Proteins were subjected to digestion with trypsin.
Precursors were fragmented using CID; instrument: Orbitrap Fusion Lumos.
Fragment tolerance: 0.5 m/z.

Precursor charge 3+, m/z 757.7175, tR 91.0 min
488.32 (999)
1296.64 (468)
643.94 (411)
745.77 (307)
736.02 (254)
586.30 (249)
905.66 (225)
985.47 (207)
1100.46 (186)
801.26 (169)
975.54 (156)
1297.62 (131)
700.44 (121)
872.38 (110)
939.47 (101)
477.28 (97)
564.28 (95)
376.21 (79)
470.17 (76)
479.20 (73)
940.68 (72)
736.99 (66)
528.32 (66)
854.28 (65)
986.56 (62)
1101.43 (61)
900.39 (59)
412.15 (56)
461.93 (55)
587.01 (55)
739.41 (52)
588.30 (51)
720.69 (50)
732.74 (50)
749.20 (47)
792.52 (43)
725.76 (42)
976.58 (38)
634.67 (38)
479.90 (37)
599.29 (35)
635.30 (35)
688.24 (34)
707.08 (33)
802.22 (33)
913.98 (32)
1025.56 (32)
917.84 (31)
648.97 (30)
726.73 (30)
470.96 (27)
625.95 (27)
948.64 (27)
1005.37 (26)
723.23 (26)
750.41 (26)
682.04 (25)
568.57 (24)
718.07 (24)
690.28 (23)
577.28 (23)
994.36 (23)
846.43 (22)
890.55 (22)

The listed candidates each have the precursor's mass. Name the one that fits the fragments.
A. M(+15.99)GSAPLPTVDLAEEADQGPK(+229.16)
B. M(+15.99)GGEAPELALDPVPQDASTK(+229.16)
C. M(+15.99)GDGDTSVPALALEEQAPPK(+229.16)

Pick B, M(+15.99)GGEAPELALDPVPQDASTK(+229.16).

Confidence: firm
Matched peaks: y1 376.21, y2 477.28, y7(2+) 488.32, y3 564.28, y9(2+) 586.30, b12(2+) 599.29, y10(2+) 643.94, b13(2+) 648.97, b7 688.24, y11(2+) 700.44, y12(2+) 736.02, y13(2+) 792.52, b8 801.26, b8 iso1 802.22, b9 872.38, y15(2+) 905.66, b19-18(2+) 939.47, y7 975.54, y7 iso1 976.58, b10 985.47, b10 iso1 986.56, b11 1100.46, b11 iso1 1101.43, b13 1296.64, b13 iso1 1297.62